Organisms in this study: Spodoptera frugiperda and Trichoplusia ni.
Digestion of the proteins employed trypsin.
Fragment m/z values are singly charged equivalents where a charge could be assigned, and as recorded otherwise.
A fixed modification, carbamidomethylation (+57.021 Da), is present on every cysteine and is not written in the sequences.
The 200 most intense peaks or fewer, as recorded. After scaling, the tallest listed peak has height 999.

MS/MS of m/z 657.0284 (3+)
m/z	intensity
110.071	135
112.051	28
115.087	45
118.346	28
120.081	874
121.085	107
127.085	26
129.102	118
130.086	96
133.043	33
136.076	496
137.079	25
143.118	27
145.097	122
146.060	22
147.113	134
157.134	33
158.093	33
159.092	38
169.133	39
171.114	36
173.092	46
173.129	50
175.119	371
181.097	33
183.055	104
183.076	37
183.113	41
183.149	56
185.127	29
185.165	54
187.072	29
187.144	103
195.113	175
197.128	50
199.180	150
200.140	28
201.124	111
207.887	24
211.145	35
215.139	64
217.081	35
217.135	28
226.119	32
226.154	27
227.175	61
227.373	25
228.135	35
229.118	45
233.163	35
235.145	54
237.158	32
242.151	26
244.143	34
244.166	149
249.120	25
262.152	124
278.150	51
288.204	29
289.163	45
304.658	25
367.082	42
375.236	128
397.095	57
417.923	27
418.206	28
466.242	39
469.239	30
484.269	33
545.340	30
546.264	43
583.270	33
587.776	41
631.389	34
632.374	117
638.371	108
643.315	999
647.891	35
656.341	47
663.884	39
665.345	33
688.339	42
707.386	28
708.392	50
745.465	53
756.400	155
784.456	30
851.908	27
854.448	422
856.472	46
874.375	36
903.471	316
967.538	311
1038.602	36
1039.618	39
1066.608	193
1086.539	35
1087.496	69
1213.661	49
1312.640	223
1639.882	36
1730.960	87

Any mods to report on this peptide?
No, none to report.

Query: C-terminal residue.
Arginine, symbol R.

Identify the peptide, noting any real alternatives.
RPVWVTDLVFLPQEGGR (99%)

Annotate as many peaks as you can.
120.081 -> imm(F), 121.085 -> imm(F) isotope, 158.093 -> y1-NH3, 159.092 -> imm(W), 169.133 -> int. PV-CO, 173.129 -> int. VT-CO, 175.119 -> y1, 183.113 -> int. VT-H2O, 183.149 -> int. LP-CO, 187.072 -> int. EG, 197.128 -> int. PV, 201.124 -> int. VT, 211.145 -> int. LP, 217.081 -> int. TD, 226.119 -> int. PQ, 229.118 -> int. DL, 289.163 -> y3, 418.206 -> y4, 484.269 -> b8²⁺, 546.264 -> y5, 638.371 -> b5, 643.315 -> y6, 663.884 -> b11²⁺, 756.400 -> y7, 854.448 -> b7, 903.471 -> y8, 967.538 -> b8, 1066.608 -> b9, 1213.661 -> b10

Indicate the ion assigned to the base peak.
The ion at m/z 643.315 is y6, corresponding to the last 6 residues (PQEGGR), charge 1+.

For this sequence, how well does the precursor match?
+2.7 ppm, based on a calculated m/z of 657.0267.

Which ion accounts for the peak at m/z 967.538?
The ion observed at m/z 967.538 is b8. It represents the first 8 residues (RPVWVTDL), charge 1+.

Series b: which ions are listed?
b5, b7, b8, b9, b10 and b11.